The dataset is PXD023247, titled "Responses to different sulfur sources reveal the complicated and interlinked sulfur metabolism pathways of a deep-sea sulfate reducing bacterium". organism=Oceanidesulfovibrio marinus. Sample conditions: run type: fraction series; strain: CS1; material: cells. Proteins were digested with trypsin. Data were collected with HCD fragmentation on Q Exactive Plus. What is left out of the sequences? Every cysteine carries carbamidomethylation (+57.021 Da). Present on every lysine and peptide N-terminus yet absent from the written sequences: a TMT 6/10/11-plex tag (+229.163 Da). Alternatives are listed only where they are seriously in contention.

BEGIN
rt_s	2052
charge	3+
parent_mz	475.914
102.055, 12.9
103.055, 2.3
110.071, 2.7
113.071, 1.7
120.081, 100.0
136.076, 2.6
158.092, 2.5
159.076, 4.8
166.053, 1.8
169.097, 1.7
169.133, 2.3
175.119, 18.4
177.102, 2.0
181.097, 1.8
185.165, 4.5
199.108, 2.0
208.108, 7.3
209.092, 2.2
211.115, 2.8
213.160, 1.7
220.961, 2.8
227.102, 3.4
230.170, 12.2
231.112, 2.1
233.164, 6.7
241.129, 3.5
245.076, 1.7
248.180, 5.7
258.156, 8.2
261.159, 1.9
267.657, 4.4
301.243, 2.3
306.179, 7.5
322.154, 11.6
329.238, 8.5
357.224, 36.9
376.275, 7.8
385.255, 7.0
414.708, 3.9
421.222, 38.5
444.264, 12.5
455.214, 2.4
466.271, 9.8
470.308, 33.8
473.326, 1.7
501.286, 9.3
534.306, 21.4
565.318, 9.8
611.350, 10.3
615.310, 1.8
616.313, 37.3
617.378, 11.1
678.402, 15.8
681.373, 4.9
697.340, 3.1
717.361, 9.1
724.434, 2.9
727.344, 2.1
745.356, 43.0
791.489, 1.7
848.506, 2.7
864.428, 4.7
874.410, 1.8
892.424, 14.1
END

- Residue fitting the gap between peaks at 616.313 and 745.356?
  They sit 129.043 apart, and that matches glutamate (E) (residue mass 129.043).

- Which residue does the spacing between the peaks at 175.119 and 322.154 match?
  The residue mass of methionine (M) with oxidation is 147.035, which matches the gap of 147.035.

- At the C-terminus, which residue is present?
  R, arginine.

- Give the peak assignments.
  102.055 E immonium
120.081 F immonium
158.092 y1-NH3
175.119 y1
185.165 internal LV-CO
211.115 y3²⁺
213.160 internal LV
230.170 cleaved tag
233.164 internal FL-CO
245.076 internal DE
258.156 y2-CH4SO
261.159 internal FL
267.657 y4²⁺
301.243 a1
322.154 y2
329.238 b1
357.224 y3-CH4SO
421.222 y3
444.264 b2
470.308 y4-CH4SO
501.286 b3
534.306 y4
616.313 b4
617.378 y5-CH4SO
681.373 y5
717.361 a5
727.344 b5-H2O
745.356 b5
864.428 a6
874.410 b6-H2O
892.424 b6

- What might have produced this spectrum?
  VDGDEFLVM(+15.99)R [99%]

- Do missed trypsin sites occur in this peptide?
  None present.

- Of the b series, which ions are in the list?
  b1, b2, b3, b4, b5 and b6.

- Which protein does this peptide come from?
  Co-chaperonin GroES (groES, A0A6P1ZKX3), residues 77 to 86.

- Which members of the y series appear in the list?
  y1, y2, y3, y4 and y5.